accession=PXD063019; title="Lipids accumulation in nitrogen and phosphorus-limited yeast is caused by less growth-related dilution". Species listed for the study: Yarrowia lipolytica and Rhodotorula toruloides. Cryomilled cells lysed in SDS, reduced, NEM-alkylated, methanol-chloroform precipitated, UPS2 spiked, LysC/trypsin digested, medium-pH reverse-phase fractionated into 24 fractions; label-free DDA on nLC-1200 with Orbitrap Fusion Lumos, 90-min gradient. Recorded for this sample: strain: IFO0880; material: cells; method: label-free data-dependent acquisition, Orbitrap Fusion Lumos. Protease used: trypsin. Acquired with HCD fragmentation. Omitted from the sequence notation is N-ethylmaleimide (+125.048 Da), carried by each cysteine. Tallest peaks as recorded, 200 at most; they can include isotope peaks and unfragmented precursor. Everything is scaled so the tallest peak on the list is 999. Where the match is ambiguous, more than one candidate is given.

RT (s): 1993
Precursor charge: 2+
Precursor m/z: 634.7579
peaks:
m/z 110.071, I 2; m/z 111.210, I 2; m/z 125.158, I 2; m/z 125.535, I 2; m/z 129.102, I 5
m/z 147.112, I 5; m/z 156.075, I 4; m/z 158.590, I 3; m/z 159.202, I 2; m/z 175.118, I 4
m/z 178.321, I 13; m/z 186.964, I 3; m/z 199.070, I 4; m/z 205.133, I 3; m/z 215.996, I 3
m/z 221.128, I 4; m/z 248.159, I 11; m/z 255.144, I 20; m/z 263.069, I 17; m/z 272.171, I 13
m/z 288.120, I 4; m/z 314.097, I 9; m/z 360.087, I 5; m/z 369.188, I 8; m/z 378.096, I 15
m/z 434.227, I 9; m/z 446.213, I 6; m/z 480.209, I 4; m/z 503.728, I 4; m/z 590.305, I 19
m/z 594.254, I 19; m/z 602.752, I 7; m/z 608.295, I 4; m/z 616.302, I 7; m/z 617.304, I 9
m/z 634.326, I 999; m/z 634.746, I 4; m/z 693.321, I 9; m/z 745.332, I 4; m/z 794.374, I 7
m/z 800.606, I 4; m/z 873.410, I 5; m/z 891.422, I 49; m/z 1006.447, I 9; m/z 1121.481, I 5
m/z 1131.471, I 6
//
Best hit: M[Oxidation]DDPTVNW[Dioxidation]DK
Conf.: good
Modified residues: oxidation on M1 and dioxidation on W8 | Elemental formula: C52H77N13O22S | Monoisotopic mass: 1267.5027 Da | Intensity explained: 13% | Bonds covered: 8 of 9 | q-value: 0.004 | Precursor neutral mass: 1267.501 Da
Peak identities: 129.102: y1-H2O; 147.112: y1; 199.070: b2-CH4SO; 263.069: b2; 314.097: b3-CH4SO; 360.087: b3-H2O; 378.096: b3; 446.213: y7^2; 480.209: y3; 503.728: y8^2; 594.254: y4; 693.321: y5; 794.374: y6; 873.410: y7-H2O; 891.422: y7; 1006.447: y8; 1121.481: y9